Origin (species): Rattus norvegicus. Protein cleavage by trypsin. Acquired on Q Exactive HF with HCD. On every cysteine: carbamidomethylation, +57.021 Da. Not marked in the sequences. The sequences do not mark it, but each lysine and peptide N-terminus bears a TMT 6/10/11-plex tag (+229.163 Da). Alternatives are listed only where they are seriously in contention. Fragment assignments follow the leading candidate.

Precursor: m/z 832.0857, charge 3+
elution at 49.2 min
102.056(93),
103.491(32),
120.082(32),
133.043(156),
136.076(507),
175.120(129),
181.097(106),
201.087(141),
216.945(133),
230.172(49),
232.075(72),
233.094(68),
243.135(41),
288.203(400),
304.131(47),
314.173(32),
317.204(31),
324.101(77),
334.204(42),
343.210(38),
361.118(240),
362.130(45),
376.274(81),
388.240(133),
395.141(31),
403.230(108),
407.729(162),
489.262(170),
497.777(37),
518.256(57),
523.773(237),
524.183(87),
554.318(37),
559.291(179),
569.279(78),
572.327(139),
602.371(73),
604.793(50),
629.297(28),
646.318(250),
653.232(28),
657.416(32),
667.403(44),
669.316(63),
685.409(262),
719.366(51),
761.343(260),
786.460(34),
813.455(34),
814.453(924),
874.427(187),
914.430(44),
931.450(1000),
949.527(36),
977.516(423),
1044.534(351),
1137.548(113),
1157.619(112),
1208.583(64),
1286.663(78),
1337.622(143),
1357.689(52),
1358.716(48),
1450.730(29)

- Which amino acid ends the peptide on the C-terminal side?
  R = arginine.

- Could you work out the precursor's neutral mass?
  Take the m/z, subtract 1.00728, multiply what remains by 3, and you get 2493.235 Da.

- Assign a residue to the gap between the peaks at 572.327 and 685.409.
  The observed gap, 113.082, agrees with the residue mass of leucine or isoleucine (L/I), 113.084.

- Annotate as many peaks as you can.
  y1 +R at 175.120; y2 +L at 288.203; y3 +D at 403.230; y4 +D at 518.256; y5 +Q at 646.318; y6 +D at 761.343; y7 +L at 874.427; y8 +G at 931.450; y9 +L at 1044.534; y10 +L at 1157.619; y11 +E at 1286.663; y12 +A at 1357.689; b1 +S at 317.204; b2 +A at 388.240; b4 +PS at 572.327; b5 +L at 685.409; b6 +E at 814.453; b7 +Y at 977.516; b8 +C at 1137.548; b9 +A at 1208.583; b10 +E at 1337.622; y8-17 at 914.430; b4-18 at 554.318; b5-18 at 667.403; a5 at 657.416; a6 at 786.460; a7 at 949.527; int(AE) at 201.087; int(CA) at 232.075; int(LE) at 243.135; int(AEL) at 314.173; int(YC) at 324.101; int(CAE) at 361.118; int(YCA) at 395.141; int(EYCA) at 524.183; immonium E at 102.056; immonium C(cam) at 133.043; immonium Y at 136.076; whole tag at 230.172

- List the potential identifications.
  SAPSLEYCAELLGLDQDDLR
Match confidence: 0.99

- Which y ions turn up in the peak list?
  y1, y2, y3, y4, y5, y6, y7, y8, y9, y10, y11 and y12.

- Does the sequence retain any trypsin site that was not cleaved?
  No, none.

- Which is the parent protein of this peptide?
  Unconventional myosin-VI (Myo6, A0A8I6ACM8), residues 368 to 387; number of other genes with the same peptide: 1.